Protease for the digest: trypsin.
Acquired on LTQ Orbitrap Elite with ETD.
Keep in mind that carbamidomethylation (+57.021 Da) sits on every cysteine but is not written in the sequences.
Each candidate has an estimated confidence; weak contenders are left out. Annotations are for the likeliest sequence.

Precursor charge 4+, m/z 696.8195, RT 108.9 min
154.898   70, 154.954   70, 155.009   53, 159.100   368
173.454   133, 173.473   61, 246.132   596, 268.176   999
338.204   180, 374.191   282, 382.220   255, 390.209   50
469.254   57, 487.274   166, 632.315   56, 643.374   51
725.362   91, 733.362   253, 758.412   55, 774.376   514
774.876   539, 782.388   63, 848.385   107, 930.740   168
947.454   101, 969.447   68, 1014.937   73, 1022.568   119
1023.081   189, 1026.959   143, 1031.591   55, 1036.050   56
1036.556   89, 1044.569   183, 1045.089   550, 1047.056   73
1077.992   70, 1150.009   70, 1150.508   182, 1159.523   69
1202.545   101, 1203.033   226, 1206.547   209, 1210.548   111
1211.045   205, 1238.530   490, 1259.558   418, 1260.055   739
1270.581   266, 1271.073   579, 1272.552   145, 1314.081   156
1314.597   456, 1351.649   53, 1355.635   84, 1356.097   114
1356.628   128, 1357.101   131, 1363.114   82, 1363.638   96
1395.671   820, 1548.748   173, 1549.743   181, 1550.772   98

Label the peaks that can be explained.
  390.209 y3 +QSR
  159.100 z1 +R
  246.132 z2 +S
  374.191 z3 +Q
  487.274 z4 +I
  643.374 z5 +R
  774.376 z13^2
  969.447 z16^2 +VMC
  1026.959 z17^2 +D
  1259.558 z21^2
  268.176 c2 +LH
  382.220 c3 +N
  469.254 c4 +S
  632.315 c5 +Y
  733.362 c6 +T
  848.385 c7 +D
  947.454 c8 +V
  1238.530 c10 +MC
  1150.009 c19^2
  1206.547 c20^2 +I
  1270.581 c21^2 +Q
  1314.081 c22^2 +S
  1548.748 z13+H
  774.876 z13^2 M+1
  1150.508 c19^2 M+1
  1260.055 z21^2 M+1
  1271.073 c21^2 M+1
  1549.743 z13+H M+1

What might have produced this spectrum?
LHNSYTDVMCNPFYNPGDRIQSR
Probability correct: 99%
Runners-up: none

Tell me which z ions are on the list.
z1, z2, z3, z4, z5, z13, z16, z17 and z21.

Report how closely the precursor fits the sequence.
Referenced to the computed m/z of 696.8209, the error is -2.0 ppm.